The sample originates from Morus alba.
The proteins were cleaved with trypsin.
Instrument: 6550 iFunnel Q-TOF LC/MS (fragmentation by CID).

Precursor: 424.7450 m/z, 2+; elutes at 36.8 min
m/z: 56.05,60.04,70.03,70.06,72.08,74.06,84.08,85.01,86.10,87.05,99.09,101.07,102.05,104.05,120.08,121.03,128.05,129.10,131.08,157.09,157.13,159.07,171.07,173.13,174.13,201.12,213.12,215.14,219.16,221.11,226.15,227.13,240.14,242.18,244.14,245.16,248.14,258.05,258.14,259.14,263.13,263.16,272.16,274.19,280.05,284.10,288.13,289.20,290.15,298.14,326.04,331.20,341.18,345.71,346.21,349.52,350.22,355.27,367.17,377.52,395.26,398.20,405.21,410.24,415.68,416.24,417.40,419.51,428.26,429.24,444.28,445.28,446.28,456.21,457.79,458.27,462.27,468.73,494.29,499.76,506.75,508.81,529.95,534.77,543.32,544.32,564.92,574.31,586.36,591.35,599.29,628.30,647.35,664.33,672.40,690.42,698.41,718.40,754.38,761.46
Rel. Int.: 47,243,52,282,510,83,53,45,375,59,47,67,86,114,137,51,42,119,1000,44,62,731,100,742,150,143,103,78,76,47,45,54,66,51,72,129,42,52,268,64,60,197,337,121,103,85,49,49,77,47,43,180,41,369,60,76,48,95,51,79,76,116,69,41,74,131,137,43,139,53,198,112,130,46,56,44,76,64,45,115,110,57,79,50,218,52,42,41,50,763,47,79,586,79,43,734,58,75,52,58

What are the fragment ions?
y3 +SPK at 331.20, y4 +L at 444.28, y5 +F at 591.35, y6 +V at 690.42, y6(2+) at 345.71, y7 +A at 761.46, b2 +SA at 159.07, b3 +V at 258.14, b4 +F at 405.21, y1-H2O at 129.10, y5-NH3 at 574.31, y6-H2O at 672.40, a1 at 60.04, a2 at 131.08, parent-NH3(2+) at 416.24, Imm-P at 70.06, Imm-V at 72.08, Imm-K-NH3 at 84.08, Imm-L/I at 86.10, Imm-F at 120.08

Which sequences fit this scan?
SAVFLSPK
ID confidence: 0.90

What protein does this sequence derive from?
Stress up-regulated Nod 19 protein (L484_011610, W9RAG4, Morus notabilis), residues 37 to 44; the same sequence is also encoded elsewhere (other genes: 2).

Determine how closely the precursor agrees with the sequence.
A theoretical m/z of 424.7475 puts the error at -5.8 ppm.

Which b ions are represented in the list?
b2, b3 and b4.